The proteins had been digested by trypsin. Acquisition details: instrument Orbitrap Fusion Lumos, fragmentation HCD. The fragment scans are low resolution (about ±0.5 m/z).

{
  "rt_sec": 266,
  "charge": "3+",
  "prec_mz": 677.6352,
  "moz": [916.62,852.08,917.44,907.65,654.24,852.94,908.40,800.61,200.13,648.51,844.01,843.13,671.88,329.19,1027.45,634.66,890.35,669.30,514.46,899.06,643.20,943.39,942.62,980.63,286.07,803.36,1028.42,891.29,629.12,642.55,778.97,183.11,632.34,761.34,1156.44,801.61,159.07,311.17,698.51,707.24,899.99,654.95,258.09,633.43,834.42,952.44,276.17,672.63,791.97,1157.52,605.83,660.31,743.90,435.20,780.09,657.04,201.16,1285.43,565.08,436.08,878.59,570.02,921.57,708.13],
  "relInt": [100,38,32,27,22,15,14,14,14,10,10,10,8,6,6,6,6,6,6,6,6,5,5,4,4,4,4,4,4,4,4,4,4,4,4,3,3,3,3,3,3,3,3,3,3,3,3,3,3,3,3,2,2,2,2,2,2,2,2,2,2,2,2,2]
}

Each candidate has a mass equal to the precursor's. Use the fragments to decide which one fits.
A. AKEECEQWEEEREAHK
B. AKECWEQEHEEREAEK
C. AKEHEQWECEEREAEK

Chosen: B (AKECWEQEHEEREAEK). Number of matched b and y ions: 8 for A, 18 for B and 13 for C.

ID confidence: almost certain
Assigned peaks: 159.07 (W immonium), 183.11 (b2-NH3), 200.13 (b2), 258.09 (y2-H2O), 276.17 (y2), 311.17 (b3-H2O), 514.46 (y8^2+), 632.34 (y5), 654.24 (y15^3+), 707.24 (y11^2+), 761.34 (y6), 800.61 (y12^2+), 843.13 (b13^2+ or y13-H2O^2+), 852.08 (y13^2+), 878.59 (b14^2+), 890.35 (y7), 891.29 (y7 isotope), 907.65 (y14-H2O^2+), 916.62 (y14^2+), 980.63 (y15^2+), 1027.45 (y8), 1028.42 (y8 isotope), 1156.44 (y9), 1157.52 (y9 isotope)